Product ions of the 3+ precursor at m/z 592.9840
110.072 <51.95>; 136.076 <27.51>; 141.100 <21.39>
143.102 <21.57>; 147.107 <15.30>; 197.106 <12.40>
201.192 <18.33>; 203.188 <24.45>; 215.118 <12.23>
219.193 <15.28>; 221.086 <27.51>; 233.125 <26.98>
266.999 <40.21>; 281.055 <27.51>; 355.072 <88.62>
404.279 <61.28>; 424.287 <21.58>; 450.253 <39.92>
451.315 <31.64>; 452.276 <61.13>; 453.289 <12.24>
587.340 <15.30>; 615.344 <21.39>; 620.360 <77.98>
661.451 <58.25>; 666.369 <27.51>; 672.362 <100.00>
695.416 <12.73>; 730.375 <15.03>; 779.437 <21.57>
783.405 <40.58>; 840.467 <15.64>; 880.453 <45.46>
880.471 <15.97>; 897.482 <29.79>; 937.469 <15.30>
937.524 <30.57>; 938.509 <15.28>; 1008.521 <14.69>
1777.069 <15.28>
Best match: (itraq8)-FYGPAGPYGIFAGR, near certain, 99%
Modified residues: an iTRAQ 8-plex tag on the N-terminus; Molecular formula: C79[13C]7H121N20[15N]O20; Monoisotopic mass: 1775.9302 Da; Error: -0.0 ppm; Explained intensity: 40%; Protein: Membrane-associated progesterone receptor component 2 (PGRMC2, O15173); Species: Homo sapiens; Order taken from the database: G9-I10, F11-R14
Annotation:
* 136.076 = imm. Y
* 215.118 = y2-NH3
* 424.287 = a1
* 450.253 = y4
* 452.276 = b1
* 587.340 = a2
* 615.344 = b2
* 620.360 = y6
* 672.362 = b3
* 783.405 = y7
* 840.467 = b5
* 880.471 = y8
* 897.482 = b6
* 1008.521 = y10

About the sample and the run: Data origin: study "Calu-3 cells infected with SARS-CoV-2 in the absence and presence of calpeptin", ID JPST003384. Sampled organism(s): Homo sapiens. Proteolysis was carried out with trypsin. The instrument used was TripleTOF 5600.